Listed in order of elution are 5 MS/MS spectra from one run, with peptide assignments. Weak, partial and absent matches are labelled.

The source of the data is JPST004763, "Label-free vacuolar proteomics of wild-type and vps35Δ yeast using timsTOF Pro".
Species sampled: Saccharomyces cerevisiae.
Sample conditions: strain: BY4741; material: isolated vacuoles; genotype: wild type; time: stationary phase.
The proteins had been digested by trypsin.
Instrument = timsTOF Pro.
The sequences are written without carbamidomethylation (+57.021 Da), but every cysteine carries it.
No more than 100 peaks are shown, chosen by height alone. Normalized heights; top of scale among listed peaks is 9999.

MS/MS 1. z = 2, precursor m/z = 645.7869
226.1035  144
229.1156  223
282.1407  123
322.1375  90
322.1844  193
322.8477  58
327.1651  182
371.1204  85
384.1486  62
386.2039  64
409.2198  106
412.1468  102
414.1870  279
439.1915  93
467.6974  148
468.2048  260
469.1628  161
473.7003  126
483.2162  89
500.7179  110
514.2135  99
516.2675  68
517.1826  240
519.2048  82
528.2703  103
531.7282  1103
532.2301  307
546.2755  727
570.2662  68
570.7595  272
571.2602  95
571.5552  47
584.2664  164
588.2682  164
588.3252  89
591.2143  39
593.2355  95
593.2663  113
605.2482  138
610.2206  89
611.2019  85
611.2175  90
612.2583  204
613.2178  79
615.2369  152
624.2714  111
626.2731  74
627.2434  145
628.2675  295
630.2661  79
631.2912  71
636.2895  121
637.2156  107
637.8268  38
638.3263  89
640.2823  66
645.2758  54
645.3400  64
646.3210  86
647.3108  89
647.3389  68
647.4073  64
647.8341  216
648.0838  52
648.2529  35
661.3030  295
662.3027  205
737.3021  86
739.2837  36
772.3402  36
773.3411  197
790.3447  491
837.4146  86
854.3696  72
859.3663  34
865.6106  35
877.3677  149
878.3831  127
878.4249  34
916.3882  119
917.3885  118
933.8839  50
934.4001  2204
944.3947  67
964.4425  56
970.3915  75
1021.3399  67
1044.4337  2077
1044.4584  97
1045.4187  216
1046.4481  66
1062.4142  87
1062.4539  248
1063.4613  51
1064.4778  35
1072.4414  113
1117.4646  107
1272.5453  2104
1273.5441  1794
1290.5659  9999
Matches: no reliable match

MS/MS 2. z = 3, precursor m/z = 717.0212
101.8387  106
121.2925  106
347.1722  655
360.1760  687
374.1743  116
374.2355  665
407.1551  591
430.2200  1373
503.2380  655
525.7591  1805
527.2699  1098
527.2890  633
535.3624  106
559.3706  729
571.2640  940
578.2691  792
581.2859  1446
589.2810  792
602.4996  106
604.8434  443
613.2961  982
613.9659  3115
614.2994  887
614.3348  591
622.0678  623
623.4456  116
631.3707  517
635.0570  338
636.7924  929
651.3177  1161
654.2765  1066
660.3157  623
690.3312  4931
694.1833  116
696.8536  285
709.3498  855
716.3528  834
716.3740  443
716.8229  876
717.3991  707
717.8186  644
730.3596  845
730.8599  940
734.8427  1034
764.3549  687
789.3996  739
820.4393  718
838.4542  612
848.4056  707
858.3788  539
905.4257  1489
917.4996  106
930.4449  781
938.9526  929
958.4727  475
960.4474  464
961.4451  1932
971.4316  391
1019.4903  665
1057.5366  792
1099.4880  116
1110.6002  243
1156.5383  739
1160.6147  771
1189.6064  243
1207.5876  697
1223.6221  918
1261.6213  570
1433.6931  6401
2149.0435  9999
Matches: no peptide assigned

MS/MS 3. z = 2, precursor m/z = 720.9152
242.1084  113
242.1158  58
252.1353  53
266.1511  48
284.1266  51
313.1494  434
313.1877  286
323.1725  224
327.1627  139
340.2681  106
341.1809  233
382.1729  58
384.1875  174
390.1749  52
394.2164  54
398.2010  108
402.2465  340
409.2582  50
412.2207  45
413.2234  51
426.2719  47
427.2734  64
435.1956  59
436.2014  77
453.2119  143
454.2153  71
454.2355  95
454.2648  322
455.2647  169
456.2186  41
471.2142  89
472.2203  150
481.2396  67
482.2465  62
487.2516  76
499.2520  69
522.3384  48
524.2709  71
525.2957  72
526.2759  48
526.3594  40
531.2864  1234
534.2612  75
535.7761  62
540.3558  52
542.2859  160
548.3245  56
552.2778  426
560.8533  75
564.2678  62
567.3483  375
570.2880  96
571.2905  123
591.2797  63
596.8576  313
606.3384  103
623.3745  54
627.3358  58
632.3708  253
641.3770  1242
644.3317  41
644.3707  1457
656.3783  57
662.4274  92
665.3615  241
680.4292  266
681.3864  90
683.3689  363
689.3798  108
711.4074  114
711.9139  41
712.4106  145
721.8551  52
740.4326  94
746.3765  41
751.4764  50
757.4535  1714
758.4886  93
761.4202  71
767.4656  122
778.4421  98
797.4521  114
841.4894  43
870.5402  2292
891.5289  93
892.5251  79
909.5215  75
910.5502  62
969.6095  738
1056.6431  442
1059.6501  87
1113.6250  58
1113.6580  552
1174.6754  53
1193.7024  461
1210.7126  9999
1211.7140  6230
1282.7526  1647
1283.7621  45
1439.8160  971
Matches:
1. RLEERLILNER (0.45)
Peaks accounted for: 531.2864 (y4) | 644.3707 (y5) | 757.4535 (y6) | 797.4521 (b6) | 910.5502 (b7) | 627.3358 (y5-NH3) | 740.4326 (y6-NH3) | 712.4106 (p-NH3++)

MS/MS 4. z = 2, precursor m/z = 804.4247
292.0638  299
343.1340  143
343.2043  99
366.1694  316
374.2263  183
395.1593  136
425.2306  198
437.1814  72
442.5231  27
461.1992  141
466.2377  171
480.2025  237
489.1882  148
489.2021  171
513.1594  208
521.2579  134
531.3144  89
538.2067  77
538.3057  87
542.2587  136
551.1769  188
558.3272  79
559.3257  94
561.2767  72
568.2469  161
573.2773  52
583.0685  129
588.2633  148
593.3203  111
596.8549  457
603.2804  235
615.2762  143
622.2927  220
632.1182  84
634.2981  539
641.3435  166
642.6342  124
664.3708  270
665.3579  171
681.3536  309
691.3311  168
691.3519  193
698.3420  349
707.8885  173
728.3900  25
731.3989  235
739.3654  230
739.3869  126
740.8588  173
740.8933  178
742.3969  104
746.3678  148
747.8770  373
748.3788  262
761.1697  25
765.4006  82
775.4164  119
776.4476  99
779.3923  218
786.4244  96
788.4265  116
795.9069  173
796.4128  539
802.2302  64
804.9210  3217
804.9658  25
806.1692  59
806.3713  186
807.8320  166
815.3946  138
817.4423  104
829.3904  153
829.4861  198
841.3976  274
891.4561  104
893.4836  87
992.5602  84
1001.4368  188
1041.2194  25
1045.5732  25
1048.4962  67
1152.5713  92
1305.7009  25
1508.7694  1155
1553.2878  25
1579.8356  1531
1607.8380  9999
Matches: not identified

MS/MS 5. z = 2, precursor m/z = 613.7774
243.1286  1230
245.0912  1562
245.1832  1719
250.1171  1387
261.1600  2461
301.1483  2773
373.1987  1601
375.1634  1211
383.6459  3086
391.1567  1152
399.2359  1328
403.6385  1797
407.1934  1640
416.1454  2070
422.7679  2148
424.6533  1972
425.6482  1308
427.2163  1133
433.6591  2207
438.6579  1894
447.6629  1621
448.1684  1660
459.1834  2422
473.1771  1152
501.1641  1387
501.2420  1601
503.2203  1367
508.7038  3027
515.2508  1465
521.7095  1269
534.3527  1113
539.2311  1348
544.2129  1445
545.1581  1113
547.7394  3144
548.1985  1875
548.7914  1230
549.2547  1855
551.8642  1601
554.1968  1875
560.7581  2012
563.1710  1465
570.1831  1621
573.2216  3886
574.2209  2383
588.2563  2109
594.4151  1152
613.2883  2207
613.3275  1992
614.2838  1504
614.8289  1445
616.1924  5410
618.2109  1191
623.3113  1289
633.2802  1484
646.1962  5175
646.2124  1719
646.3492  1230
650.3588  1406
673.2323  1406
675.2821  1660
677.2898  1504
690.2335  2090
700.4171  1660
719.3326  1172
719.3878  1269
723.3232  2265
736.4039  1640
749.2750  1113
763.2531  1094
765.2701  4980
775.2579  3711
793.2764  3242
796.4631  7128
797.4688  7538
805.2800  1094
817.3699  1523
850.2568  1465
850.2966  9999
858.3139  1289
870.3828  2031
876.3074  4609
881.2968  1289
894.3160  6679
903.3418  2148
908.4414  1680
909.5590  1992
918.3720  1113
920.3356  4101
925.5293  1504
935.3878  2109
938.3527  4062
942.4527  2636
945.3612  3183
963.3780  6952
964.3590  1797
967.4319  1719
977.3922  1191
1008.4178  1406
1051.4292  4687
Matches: no confident match